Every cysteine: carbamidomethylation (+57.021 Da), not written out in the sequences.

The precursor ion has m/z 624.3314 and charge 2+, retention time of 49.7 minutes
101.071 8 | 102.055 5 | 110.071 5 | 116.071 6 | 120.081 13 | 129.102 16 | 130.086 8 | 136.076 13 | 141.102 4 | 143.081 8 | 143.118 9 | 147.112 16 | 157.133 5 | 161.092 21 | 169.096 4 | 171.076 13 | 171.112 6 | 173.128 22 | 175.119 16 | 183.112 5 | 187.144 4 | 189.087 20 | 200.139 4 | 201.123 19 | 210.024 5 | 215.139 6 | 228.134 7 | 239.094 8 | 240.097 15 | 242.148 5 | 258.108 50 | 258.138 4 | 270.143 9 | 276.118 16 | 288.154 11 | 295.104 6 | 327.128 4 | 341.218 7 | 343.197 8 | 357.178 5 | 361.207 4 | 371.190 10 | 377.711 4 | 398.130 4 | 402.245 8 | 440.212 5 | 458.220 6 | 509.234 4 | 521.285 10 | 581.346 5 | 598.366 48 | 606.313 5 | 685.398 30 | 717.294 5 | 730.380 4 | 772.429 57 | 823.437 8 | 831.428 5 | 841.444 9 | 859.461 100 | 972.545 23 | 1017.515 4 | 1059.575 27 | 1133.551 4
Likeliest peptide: TSSLSSSPVGGLR
Estimated confidence: 99%
Other candidates: none in contention
Monoisotopic mass: 1246.6517 Da; Mass error: -2.8 ppm; Share of listed intensity explained: 69%; Cleavages seen: 8 of 12; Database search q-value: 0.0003; Precursor neutral mass: 1246.648 Da; Order not shown by the fragments: T1-S2, P8-V9, G10-L12
Fragment matches:
859.461	y9
772.429	y8
258.108	b3-H2O
598.366	y6
685.398	y7
1059.575	y11
972.545	y10
173.128	SL-CO internal
161.092	a2
189.087	b2
201.123	SL internal
175.119	y1
276.118	b3
171.076	b2-H2O
288.154	SSL internal
371.190	b4-H2O
521.285	y11-H2O(2+)
143.118	GL-CO internal
841.444	y9-H2O
270.143	SSL-H2O internal
402.245	y4
228.134	GGL internal
458.220	b5-H2O
171.112	GL internal
183.112	SL-H2O internal
377.711	y8-H2O(2+)

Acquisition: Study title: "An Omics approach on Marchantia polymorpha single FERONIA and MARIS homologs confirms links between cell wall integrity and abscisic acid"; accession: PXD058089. The biological source of the sample is Marchantia polymorpha. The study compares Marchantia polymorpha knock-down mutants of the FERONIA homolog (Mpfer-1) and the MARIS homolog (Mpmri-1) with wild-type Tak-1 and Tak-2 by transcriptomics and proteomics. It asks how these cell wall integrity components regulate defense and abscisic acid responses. Recorded for this sample: run type: fraction series; material: thallus with rhizoids; pooled conditions: Tak-1, Tak-2, Mpfer-1, Mpmri-1; extract: strong cation exchange fractionation; fraction: SCX fraction 5. Peptides were generated by digestion with trypsin. MS2 spectra: HCD, acquired on Q Exactive Plus.